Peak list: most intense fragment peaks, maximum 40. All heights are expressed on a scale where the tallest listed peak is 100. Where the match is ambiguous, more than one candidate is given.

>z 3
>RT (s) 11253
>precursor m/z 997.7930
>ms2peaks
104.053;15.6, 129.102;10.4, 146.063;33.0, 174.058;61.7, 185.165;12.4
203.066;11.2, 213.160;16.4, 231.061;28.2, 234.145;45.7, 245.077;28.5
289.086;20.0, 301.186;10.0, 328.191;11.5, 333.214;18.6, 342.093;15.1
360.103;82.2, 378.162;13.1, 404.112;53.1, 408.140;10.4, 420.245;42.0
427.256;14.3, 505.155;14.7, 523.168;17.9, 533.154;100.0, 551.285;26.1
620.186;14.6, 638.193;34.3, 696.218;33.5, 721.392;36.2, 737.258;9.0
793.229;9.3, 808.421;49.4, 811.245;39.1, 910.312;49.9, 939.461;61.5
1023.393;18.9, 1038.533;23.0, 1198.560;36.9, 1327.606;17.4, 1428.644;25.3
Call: [Acetyl]-MDEDYDVIVLGTGLTEC[Carbamidomethyl]VMSGLMSVSK, probability 0.98
Formula: C126H207N29O46S4; Calculated mass: 2990.3633 Da; Bonds covered: 18 of 26; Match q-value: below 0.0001; Protein match: Rab GDP dissociation inhibitor (DPMN_121140, A0A9D4GSZ6); Stretches of unproven order: E3-D4, V9-L14, G21-L22, S26-K27
Annotated peaks: 234.15 y2 +SK | 333.21 y3 +V | 420.25 y4 +S | 551.29 y5 +M | 721.39 y7 +GL | 808.42 y8 +S | 939.46 y9 +M | 1038.53 y10 +V | 1198.56 y11 +C[Carbamidomethyl] | 1327.61 y12 +E | 1428.64 y13 +T | 174.06 b1 +[Acetyl]-M | 289.09 b2 +D | 533.15 b4 +ED | 696.22 b5 +Y | 811.25 b6 +D | 910.31 b7 +V | 1023.39 b8 +I | 129.10 y1-H2O | 793.23 b6-H2O | 146.06 a1 | 185.17 internal-VI-CO | 213.16 internal-VI | 245.08 internal-DE | 342.09 internal-DED-H2O | 360.10 internal-DED | 408.14 internal-EDY | 427.26 internal-DVIV | 523.17 internal-DEDY | 104.05 immonium M

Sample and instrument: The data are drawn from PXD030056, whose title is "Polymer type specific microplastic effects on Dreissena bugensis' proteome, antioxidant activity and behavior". This one is from Dreissena rostriformis bugensis. Digestive gland lysed in urea/thiourea/CHAPS buffer, sonicated, reduced, alkylated and trypsin-digested in solution; nano-LC on PepMap C18 (50 cm) with 170 min gradient; Q Exactive HF-X data-dependent acquisition, top 15. Sample details: material: digestive gland. Digested with trypsin. MS used: Q Exactive HF-X.